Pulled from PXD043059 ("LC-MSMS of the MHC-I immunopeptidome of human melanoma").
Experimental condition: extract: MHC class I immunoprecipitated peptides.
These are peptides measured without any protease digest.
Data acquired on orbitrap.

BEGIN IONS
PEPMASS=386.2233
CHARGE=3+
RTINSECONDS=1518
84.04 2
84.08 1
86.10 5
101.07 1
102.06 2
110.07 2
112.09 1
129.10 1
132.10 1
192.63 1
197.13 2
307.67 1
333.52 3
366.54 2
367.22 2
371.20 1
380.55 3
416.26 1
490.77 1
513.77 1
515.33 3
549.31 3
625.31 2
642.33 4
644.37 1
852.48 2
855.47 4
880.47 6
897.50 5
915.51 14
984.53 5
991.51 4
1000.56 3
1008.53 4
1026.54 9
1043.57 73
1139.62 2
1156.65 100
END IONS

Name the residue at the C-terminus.
That is leucine or isoleucine (L/I).

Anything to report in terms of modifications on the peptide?
No reportable modification.

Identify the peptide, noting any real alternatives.
RAREEVRQL - 0.99

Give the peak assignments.
86.10 L/I immonium | 101.07 Q immonium | 102.06 E immonium | 112.09 R-NH3 immonium | 132.10 y1 | 192.63 b3++ | 367.22 b3-NH3 | 371.20 b6++ | 380.55 precursor-NH3+++ | 416.26 y3 | 515.33 y4 | 625.31 b5-NH3 | 642.33 b5 | 644.37 y5 | 880.47 b7-NH3 | 897.50 b7 | 1000.56 y8 | 1008.53 b8-NH3 | 1156.65 precursor

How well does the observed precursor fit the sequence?
Calculated m/z 386.2230 implies an error of +0.7 ppm.

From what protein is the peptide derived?
Coiled-coil domain-containing protein 102A (CCDC102A, Q96A19), residues 117 to 125.